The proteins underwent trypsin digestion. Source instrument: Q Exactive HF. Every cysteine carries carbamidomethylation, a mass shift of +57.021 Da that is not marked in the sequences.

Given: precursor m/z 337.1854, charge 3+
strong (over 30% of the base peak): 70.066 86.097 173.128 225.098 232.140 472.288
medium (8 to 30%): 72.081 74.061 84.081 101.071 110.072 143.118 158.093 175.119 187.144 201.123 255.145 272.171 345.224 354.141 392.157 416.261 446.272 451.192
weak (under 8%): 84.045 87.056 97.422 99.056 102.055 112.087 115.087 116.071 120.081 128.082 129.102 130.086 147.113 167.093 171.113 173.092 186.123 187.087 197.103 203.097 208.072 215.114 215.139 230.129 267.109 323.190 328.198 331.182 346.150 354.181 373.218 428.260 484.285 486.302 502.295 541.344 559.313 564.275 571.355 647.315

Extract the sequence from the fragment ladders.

For precursor m/z 337.1854 and charge 3+: neutral mass 1008.534 Da.

y-ion series, C-terminus onward, starting at 19.018 (water plus a proton):
y1 175.119: +156.101 = R
y2 232.140: +57.021 = G
y3 345.224: +113.084 = L/I
y4 446.272: +101.048 = T
From the final y ion to the full peptide (MH+): 563.27 = a gap of unknown composition

For the b series, read from the N-terminus and start from a proton (1.007):
b2 225.098: +224.091 = perhaps H + S (order unknown)
b3 354.141: +129.043 = E
b4 451.192: +97.051 = P
b5 564.275: +113.083 = L/I

Together the steps give (224.091 Da)EPLTLGR, with each open stretch written as its mass. I and L are not distinguished.

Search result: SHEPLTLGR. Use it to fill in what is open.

The gap of 224.091 is SH, calculated 224.091.
The whole peptide comes to 1008.535 Da, against 1008.534 measured.

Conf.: almost certain
Explained peaks: 70.07: imm. P | 74.06: imm. T | 84.05: imm. E-H2O | 86.10: imm. L/I | 102.06: imm. E | 110.07: imm. H | 112.09: imm. R-NH3 | 143.12: internal LG-CO | 158.09: y1-NH3+ | 171.11: internal LG | 175.12: y1+ | 187.14: internal LT-CO | 197.10: a2+ | 215.11: y2-NH3+ | 215.14: internal LT | 225.10: b2+ | 232.14: y2+ | 267.11: internal HE | 328.20: y3-NH3+ | 331.18: precursor-H2O+++ | 345.22: y3+ | 354.14: b3+ | 428.26: y4-H2O+ | 446.27: y4+ | 451.19: b4+ | 541.34: y5-H2O+ | 564.28: b5+ | 647.32: b6-H2O+